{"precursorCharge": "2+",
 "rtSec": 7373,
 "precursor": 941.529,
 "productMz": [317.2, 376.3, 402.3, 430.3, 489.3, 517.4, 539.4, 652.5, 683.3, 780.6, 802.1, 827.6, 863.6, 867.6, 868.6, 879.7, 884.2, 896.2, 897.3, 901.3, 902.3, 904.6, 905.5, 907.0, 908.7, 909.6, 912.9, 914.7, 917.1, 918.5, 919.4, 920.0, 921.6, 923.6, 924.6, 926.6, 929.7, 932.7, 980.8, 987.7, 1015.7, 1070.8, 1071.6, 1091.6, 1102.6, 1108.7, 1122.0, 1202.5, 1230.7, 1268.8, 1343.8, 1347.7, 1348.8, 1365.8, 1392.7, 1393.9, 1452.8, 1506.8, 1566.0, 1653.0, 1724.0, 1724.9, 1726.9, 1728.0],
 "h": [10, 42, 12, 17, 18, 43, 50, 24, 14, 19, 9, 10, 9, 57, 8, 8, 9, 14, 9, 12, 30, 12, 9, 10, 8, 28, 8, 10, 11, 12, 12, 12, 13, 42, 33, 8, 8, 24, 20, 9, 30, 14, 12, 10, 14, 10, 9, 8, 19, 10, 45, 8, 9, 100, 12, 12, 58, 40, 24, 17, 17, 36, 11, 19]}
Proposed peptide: (+229.16)-SISPC(+57.02)QISQIYK(+229.16)
Est. probability: 99%
Other possibilities: none
Mods: a TMT 6/10/11-plex tag on the N-terminus, carbamidomethylation on C5 and a TMT 6/10/11-plex tag on K12; Elemental formula: C78[13C]8H142N18[15N]2O24S; Calculated monoisotopic mass: 1881.0436 Da; Backbone bonds with an ion: 11 of 11; From protein: Alpha-globin transcription factor CP2 (TFCP2, Q12800); Residues: 449-460; Species: Homo sapiens; Order not shown by the fragments: none
Assignments: 1365.8 is y9, 1452.8 is y10, 867.6 is y5, 539.4 is y2, 1343.8 is b10, 517.4 is b3, 376.3 is y1, 1506.8 is b11, 1015.7 is b7, 932.7 is parent-H2O 2+, 1566.0 is y11, 652.5 is y3, 980.8 is y6, 780.6 is y4, 1230.7 is b9, 489.3 is a3, 430.3 is b2, 1102.6 is b8, 683.3 is y9 2+, 402.3 is a2, 1108.7 is y7, 1268.8 is y8, 317.2 is b1, 1348.8 is y9-NH3, 868.6 is y5 isotope, 1347.7 is y9-H2O

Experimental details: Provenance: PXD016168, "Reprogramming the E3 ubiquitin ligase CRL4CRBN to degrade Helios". The sample was obtained from Homo sapiens. Recorded for this sample: run type: fraction series; strain: Jurkat; material: cells; health: T-cell acute lymphoblastic leukemia cell line; time: 4 hours; tmt channels: vehicle (DMSO) x3, ALV1 1 µM, ALV2 1 µM; fraction: 22. The proteins underwent trypsin digestion. Measured on Orbitrap Fusion Lumos (CID). MS2 resolution: low (0.5 m/z tolerance).